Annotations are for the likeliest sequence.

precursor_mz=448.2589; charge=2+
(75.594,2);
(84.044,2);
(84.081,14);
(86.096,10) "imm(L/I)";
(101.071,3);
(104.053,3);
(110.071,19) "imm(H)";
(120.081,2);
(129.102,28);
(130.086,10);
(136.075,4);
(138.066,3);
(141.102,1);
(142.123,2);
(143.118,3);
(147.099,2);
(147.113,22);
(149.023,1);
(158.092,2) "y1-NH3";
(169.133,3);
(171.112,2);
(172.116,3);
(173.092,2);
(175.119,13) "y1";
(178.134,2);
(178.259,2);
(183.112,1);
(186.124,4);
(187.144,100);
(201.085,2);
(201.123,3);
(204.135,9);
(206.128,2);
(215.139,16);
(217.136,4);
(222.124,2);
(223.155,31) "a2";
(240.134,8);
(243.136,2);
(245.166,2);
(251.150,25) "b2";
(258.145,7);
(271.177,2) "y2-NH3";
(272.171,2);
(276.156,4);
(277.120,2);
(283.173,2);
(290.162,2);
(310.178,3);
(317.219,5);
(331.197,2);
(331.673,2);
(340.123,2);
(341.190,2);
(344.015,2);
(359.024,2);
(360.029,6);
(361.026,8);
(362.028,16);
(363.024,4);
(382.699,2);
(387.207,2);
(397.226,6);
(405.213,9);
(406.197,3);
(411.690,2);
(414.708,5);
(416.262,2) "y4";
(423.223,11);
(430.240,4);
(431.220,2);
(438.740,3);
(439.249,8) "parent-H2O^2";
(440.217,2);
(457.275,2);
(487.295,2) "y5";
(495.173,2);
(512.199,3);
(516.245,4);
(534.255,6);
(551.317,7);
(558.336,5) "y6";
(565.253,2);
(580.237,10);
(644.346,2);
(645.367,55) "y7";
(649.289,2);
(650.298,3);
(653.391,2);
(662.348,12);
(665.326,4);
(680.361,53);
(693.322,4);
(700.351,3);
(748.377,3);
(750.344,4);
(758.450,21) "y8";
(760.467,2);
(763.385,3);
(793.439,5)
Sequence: HLSAAGAIR (prob. 0.99)
Calculated mass: 894.5035 Da
Intensity explained: 27%
Cleavages seen: 6 of 8
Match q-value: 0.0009
Observed mass: 894.503 Da

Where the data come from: Conditions of this sample: organism: Saccharomyces cerevisiae. Digestion enzyme: trypsin. Fragmentation was done with HCD.